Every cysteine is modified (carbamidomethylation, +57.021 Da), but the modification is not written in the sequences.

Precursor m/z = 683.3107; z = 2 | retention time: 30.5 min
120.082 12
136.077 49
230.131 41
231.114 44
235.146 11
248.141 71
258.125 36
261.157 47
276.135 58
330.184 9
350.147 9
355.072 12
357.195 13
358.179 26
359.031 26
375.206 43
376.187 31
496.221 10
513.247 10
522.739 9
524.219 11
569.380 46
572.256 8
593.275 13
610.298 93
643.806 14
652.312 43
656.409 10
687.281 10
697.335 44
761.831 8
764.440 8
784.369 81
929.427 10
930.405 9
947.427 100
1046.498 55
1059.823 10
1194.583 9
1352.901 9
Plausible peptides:
- [Carbamyl]-Q[Deamidated]FVYSSPHDNK, 95%
Elemental formula: C60H84N16O21 | Backbone bonds with an ion: 8 of 10 | Source protein: Serine--tRNA ligase, cytoplasmic (SARS1, P49591) | Measured neutral mass: 1364.607 Da | Order not fixed by the main ion series: Q1-F2, N10-K11
Labelled peaks: 261.157 (y2); 376.187 (y3); 513.247 (y4); 610.298 (y5); 697.335 (y6); 784.369 (y7); 947.427 (y8); 1046.498 (y9); 358.179 (y3-H2O); 496.221 (y4-NH3); 593.275 (y5-NH3); 929.427 (y8-H2O); 930.405 (y8-NH3); 350.147 (int(PHD)); 120.082 (immonium F); 136.077 (immonium Y)

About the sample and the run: Source organism: Homo sapiens. Precursor fragmentation: HCD.